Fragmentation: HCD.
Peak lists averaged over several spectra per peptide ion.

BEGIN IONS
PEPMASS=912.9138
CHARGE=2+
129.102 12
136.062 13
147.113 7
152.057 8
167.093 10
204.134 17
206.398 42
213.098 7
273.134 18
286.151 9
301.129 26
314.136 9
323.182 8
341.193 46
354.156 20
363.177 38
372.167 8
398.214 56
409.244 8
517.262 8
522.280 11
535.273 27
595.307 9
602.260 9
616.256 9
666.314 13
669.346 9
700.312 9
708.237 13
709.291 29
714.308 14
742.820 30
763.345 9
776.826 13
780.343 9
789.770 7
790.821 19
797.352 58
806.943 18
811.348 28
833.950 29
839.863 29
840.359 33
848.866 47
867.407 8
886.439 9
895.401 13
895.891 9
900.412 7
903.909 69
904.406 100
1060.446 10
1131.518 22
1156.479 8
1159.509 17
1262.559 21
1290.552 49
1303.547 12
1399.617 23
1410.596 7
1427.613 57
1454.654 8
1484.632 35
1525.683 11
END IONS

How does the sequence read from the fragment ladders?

Precursor (2+) at m/z 912.9138: neutral mass 1823.813 Da.

Series: y; read from: C-terminus; start: water plus a proton (19.018):
y1 147.113: +128.095 = K
y2 204.134: +57.021 = G
y3 341.193: +137.059 = H
y4 398.214: +57.021 = G
y5 535.273: +137.059 = H
y6 666.314: +131.041 = M
y ion 1156.479: +490.165 = a stretch that the mass alone does not identify
y ion 1303.547: +147.068 = F
What is left from the last y ion to MH+: 521.27 = a stretch that the mass alone does not identify

The b ions, taken from the N-terminus, build up from a proton (1.007):
b2 286.151: +285.144 = maybe E + R, or V + W; order not shown
b4 522.280: +236.129 = maybe H + V; order not shown
b5 669.346: +147.066 = F
b7 900.412: +231.066 = maybe C + Q; order not shown
b ion 1060.446: +160.034 = maybe C + G; order not shown
b ion 1159.509: +99.063 = V
b ion 1290.552: +131.043 = M
b ion 1427.613: +137.061 = H
b ion 1484.632: +57.019 = G
Remainder from the last b ion to MH+ minus water: 322.18 = a stretch that the mass alone does not identify

So far the sequence reads <285.144><236.129>F<231.066><160.034>VMHGHGK, with masses in place of the unread parts.

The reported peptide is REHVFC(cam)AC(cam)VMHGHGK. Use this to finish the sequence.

RE weighs 285.144, for the gap of 285.144.
HV weighs 236.127, for the gap of 236.129.
C(cam)A weighs 231.068, for the gap of 231.066.
C(cam) weighs 160.031, for the gap of 160.034.
Total: 1823.813 Da calculated, 1823.813 Da from the precursor.

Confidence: very high
Assigned peaks: 129.102 [y1-H2O] | 147.113 [y1] | 204.134 [y2] | 286.151 [b2] | 323.182 [y3-H2O] | 341.193 [y3] | 398.214 [y4] | 522.280 [b4] | 535.273 [y5] | 666.314 [y6] | 669.346 [b5] | 714.308 [b11^2] | 742.820 [b12^2] | 811.348 [b13^2] | 839.863 [b14^2] | 840.359 [b14^2 M+1] | 900.412 [b7] | 903.909 [precursor-H2O^2] | 904.406 [precursor-NH3^2] | 1060.446 [b8] | 1131.518 [a9] | 1156.479 [y10] | 1159.509 [b9] | 1262.559 [a10] | 1290.552 [b10] | 1303.547 [y11] | 1399.617 [a11] | 1410.596 [b11-NH3] | 1427.613 [b11] | 1484.632 [b12]